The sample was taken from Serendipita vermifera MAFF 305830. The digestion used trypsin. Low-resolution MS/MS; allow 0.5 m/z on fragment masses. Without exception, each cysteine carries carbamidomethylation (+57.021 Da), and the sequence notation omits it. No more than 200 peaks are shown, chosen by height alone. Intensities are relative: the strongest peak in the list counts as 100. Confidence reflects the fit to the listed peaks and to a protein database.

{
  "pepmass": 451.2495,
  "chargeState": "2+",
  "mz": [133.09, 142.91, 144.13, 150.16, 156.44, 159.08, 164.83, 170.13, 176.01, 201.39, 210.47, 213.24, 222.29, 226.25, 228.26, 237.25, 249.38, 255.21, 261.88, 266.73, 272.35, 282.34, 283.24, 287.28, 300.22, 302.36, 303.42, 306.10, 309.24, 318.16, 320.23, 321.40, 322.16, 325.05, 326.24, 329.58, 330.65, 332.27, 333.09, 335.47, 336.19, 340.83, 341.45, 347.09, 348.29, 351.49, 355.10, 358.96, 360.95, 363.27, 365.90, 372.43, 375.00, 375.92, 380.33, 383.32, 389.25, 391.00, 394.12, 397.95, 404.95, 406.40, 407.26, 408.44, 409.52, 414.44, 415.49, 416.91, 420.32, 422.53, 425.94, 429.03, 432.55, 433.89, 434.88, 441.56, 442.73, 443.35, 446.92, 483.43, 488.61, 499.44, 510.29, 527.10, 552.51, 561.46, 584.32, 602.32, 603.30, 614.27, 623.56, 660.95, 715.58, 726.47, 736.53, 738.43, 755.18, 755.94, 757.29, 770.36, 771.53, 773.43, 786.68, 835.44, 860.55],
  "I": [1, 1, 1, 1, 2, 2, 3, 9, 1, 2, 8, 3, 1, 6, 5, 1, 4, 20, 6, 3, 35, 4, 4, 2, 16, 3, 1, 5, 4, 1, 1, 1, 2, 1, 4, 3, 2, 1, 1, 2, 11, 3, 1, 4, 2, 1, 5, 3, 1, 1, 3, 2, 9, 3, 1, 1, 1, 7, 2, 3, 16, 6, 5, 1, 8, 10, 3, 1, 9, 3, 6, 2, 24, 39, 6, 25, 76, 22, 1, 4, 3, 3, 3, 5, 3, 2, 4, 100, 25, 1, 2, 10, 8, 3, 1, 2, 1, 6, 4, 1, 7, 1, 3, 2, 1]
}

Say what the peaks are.
375.00 (y4); 602.32 (y6); 715.58 (y7); 300.22 (b2); 414.44 (b3); 282.34 (b2-H2O); 510.29 (b4-NH3); 272.35 (a2); 375.92 (y4 iso1); 415.49 (b3 iso1); 603.30 (y6 iso1)

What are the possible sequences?
WLNIGGNK
How sure: very likely

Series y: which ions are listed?
y4, y6 and y7.

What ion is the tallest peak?
The m/z 602.32 peak is y6, meaning the last 6 residues (NIGGNK), charge 1+.

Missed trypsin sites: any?
Zero.